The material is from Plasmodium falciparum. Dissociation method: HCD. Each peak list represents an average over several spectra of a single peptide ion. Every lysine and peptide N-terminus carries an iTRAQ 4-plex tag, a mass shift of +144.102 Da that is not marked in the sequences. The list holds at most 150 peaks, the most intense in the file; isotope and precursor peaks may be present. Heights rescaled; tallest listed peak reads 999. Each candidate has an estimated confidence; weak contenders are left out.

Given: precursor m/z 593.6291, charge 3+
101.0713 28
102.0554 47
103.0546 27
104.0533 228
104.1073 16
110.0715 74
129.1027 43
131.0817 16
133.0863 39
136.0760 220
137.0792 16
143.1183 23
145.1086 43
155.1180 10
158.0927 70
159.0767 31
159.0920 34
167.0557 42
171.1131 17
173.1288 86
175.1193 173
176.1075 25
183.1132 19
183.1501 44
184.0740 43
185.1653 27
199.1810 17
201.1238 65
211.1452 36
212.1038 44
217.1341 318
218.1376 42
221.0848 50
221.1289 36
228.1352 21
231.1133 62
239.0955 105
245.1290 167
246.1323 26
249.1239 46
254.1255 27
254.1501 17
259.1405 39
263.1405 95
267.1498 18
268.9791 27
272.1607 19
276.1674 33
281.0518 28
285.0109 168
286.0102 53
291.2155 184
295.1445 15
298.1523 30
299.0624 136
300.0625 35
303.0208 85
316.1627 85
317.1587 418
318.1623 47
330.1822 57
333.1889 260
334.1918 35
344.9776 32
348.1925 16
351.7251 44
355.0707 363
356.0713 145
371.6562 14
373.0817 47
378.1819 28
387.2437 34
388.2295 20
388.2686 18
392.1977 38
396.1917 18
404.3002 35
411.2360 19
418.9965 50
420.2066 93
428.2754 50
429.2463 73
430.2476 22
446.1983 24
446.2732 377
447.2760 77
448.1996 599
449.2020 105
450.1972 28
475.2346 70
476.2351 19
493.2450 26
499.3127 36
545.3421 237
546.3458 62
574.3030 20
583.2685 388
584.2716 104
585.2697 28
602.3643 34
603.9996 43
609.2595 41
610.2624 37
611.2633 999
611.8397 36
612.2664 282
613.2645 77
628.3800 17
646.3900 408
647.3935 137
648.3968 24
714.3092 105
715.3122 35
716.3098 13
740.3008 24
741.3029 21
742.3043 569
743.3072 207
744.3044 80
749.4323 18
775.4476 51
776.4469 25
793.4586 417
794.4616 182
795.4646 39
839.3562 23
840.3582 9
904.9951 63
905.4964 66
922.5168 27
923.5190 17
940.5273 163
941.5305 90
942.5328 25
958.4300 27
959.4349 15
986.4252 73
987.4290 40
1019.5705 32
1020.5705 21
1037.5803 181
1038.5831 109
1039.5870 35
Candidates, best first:
  GDMYMPFFTVLGTR: 99%
Mods: only the fixed ones; Bond coverage: 12 of 13; Order not shown by the fragments: G1-D2
Interpreted peaks:
104.0533 Imm-M
131.0817 internal GT-CO
136.0760 Imm-Y
137.0792 Imm-Y isotope
143.1183 internal LG-CO
145.1086 whole tag
158.0927 y1-NH3
159.0767 internal GT
171.1131 internal LG
173.1288 internal TV-CO
175.1193 y1
183.1132 internal TV-H2O
201.1238 internal TV
217.1341 internal PF-CO
218.1376 internal PF-CO isotope
221.1289 internal FT-CO
231.1133 internal FT-H2O
245.1290 internal PF
246.1323 internal PF isotope
249.1239 internal FT
254.1501 internal LGT-H2O
259.1405 y2-NH3
267.1498 internal FF-CO
272.1607 internal LGT
276.1674 y2
295.1445 internal FF
316.1627 y3-NH3
317.1587 b2
318.1623 b2 isotope
330.1822 internal FTV-H2O
333.1889 y3
334.1918 y3 isotope
348.1925 internal FTV
378.1819 internal FFT-H2O
388.2295 y7-H2O^2
392.1977 internal PFF
396.1917 internal FFT
420.2066 a3
429.2463 y4-NH3
430.2476 y4-NH3 isotope
446.2732 y4
447.2760 y4 isotope
448.1996 b3
449.2020 b3 isotope
450.1972 b3 2nd isotope
493.2450 internal PFFT
545.3421 y5
546.3458 y5 isotope
583.2685 a4
584.2716 a4 isotope
585.2697 a4 2nd isotope
611.2633 b4
612.2664 b4 isotope
613.2645 b4 2nd isotope
628.3800 y6-H2O
646.3900 y6
647.3935 y6 isotope
648.3968 y6 2nd isotope
714.3092 a5
715.3122 a5 isotope
716.3098 a5 2nd isotope
742.3043 b5
743.3072 b5 isotope
744.3044 b5 2nd isotope
775.4476 y7-H2O
776.4469 y7-H2O isotope
793.4586 y7
794.4616 y7 isotope
795.4646 y7 2nd isotope
839.3562 b6
840.3582 b6 isotope
922.5168 y8-H2O
923.5190 y8-H2O isotope
940.5273 y8
941.5305 y8 isotope
942.5328 y8 2nd isotope
958.4300 a7
959.4349 a7 isotope
986.4252 b7
987.4290 b7 isotope
1019.5705 y9-H2O
1020.5705 y9-H2O isotope
1037.5803 y9
1038.5831 y9 isotope
1039.5870 y9 2nd isotope